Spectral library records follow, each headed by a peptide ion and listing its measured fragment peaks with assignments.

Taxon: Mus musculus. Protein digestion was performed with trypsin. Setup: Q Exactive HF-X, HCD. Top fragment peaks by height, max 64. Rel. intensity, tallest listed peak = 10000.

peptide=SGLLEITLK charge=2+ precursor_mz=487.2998
m/z=67.926, height=325
m/z=72.082, height=10000
m/z=74.060, height=1075, ann=immonium T
m/z=84.081, height=1299, ann=immonium K-NH3
m/z=86.097, height=6304, ann=immonium L/I
m/z=99.055, height=574
m/z=103.651, height=404
m/z=110.071, height=1323
m/z=113.639, height=341
m/z=117.066, height=873, ann=a2+
m/z=120.081, height=1759
m/z=129.102, height=4165, ann=y1-H2O+
m/z=130.066, height=417
m/z=130.086, height=717, ann=y1-NH3+
m/z=136.076, height=479
m/z=143.081, height=572
m/z=143.118, height=984
m/z=145.061, height=958, ann=b2+
m/z=147.113, height=2096, ann=y1+
m/z=157.097, height=1117
m/z=159.077, height=690
m/z=161.091, height=486
m/z=171.112, height=676
m/z=171.149, height=1416
m/z=187.070, height=426
m/z=189.088, height=467
m/z=199.144, height=410
m/z=228.098, height=546
m/z=228.171, height=857
m/z=237.176, height=360
m/z=243.132, height=506
m/z=246.180, height=995
m/z=258.102, height=429
m/z=258.145, height=1173, ann=b3+
m/z=260.197, height=364, ann=y2+
m/z=302.810, height=1793
m/z=307.681, height=409
m/z=361.244, height=597, ann=y3+
m/z=374.273, height=771
m/z=382.194, height=2037
m/z=382.240, height=573
m/z=396.716, height=505
m/z=410.575, height=450
m/z=410.642, height=627
m/z=440.233, height=709
m/z=468.751, height=443
m/z=473.344, height=748
m/z=509.133, height=428
m/z=529.261, height=424
m/z=588.373, height=759
m/z=603.367, height=863, ann=y5+
m/z=642.343, height=585
m/z=691.378, height=775
m/z=692.373, height=410
m/z=716.451, height=1588, ann=y6+
m/z=725.370, height=748
m/z=796.417, height=745
m/z=814.421, height=656
Assignment confidence: near certain

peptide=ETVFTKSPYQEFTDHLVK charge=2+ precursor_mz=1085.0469
m/z=213.087, height=1661, ann=b2-H2O+
m/z=217.002, height=1296
m/z=230.150, height=2254, ann=internal-TK
m/z=231.095, height=951, ann=b2+
m/z=249.123, height=835, ann=internal-FT
m/z=251.149, height=732, ann=internal-HL
m/z=294.143, height=775
m/z=312.155, height=4610, ann=b3-H2O+
m/z=330.165, height=2939, ann=b3+
m/z=332.194, height=729
m/z=359.263, height=976, ann=y3+
m/z=377.220, height=979, ann=internal-FTK
m/z=449.239, height=1126, ann=a4+
m/z=459.222, height=777, ann=b4-H2O+
m/z=477.233, height=1412, ann=b4+
m/z=496.324, height=3961, ann=y4+
m/z=542.260, height=875
m/z=560.271, height=2781, ann=b5-H2O+
m/z=578.283, height=1513, ann=b5+
m/z=627.380, height=2767
m/z=706.368, height=850, ann=b6+
m/z=712.393, height=846, ann=y6+
m/z=757.386, height=1311
m/z=775.398, height=2790, ann=b7-H2O+
m/z=793.409, height=4691, ann=b7+
m/z=796.413, height=1026, ann=y13++
m/z=796.908, height=1216
m/z=846.937, height=1101, ann=y14++
m/z=847.426, height=1346
m/z=859.465, height=1300, ann=y7+
m/z=876.813, height=1483
m/z=877.147, height=1029
m/z=883.414, height=778
m/z=890.501, height=884
m/z=891.921, height=1241
m/z=905.916, height=1949, ann=b15++
m/z=920.463, height=1517, ann=y15++
m/z=942.502, height=838
m/z=948.452, height=816
m/z=962.462, height=1879, ann=b16++
m/z=988.513, height=1008, ann=y8+
m/z=1011.994, height=1398, ann=b17++
m/z=1063.546, height=1187
m/z=1063.875, height=831
m/z=1067.552, height=1173
m/z=1076.043, height=3104, ann=prec-H2O++
m/z=1076.542, height=5283, ann=prec-NH3++
m/z=1080.250, height=716
m/z=1131.527, height=1104
m/z=1218.531, height=863
m/z=1230.569, height=1254
m/z=1306.193, height=718
m/z=1314.699, height=4393
m/z=1317.604, height=1144
m/z=1358.655, height=809, ann=y11-H2O+
m/z=1376.686, height=10000, ann=y11+
m/z=1445.703, height=1699, ann=y12-H2O+
m/z=1463.715, height=9093, ann=y12+
m/z=1591.809, height=2502, ann=y13+
m/z=1593.795, height=834
m/z=1673.787, height=1144, ann=b14+
m/z=1674.793, height=1673, ann=b14+ iso1
m/z=1692.859, height=2025, ann=y14+
m/z=1694.812, height=767
Assignment confidence: near certain

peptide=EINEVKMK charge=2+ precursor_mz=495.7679
m/z=70.066, height=414
m/z=72.081, height=316, ann=immonium V
m/z=84.081, height=1129, ann=immonium K-NH3
m/z=86.097, height=1028, ann=immonium L/I
m/z=87.056, height=219, ann=immonium N
m/z=98.061, height=2668
m/z=102.055, height=488, ann=a1+
m/z=110.072, height=546
m/z=120.081, height=521
m/z=129.066, height=281
m/z=129.102, height=2991, ann=y1-H2O+
m/z=130.087, height=869, ann=y1-NH3+
m/z=136.076, height=490
m/z=147.113, height=2284, ann=y1+
m/z=148.043, height=410
m/z=162.058, height=1005
m/z=190.053, height=10000
m/z=197.128, height=1486
m/z=201.087, height=451
m/z=215.117, height=282
m/z=215.139, height=2905, ann=a2+
m/z=217.930, height=579
m/z=225.123, height=306, ann=b2-H2O+
m/z=227.103, height=1221
m/z=228.172, height=301
m/z=240.136, height=222
m/z=244.092, height=504
m/z=255.098, height=1007
m/z=257.197, height=337
m/z=260.145, height=206, ann=y2-H2O+
m/z=275.208, height=2111
m/z=278.154, height=665, ann=y2+
m/z=290.172, height=444
m/z=319.096, height=2341
m/z=326.133, height=989
m/z=339.167, height=448, ann=b3-H2O+
m/z=343.162, height=310, ann=internal-NEV
m/z=355.198, height=2009
m/z=362.141, height=256
m/z=374.705, height=316, ann=y6++
m/z=382.167, height=218
m/z=390.134, height=2294
m/z=391.726, height=789
m/z=404.250, height=372
m/z=406.247, height=627, ann=y3+
m/z=409.606, height=224
m/z=425.203, height=286
m/z=431.202, height=232
m/z=454.249, height=294
m/z=463.254, height=2030
m/z=468.207, height=319, ann=b4-H2O+
m/z=478.248, height=210
m/z=483.290, height=391
m/z=486.761, height=1146, ann=prec-H2O++
m/z=489.205, height=294
m/z=501.303, height=6211
m/z=505.315, height=595, ann=y4+
m/z=600.373, height=1190
m/z=634.353, height=355, ann=y5+
m/z=671.409, height=924
m/z=748.405, height=998, ann=y6+
m/z=782.436, height=380
m/z=800.454, height=1823
m/z=801.446, height=541
Assignment confidence: near certain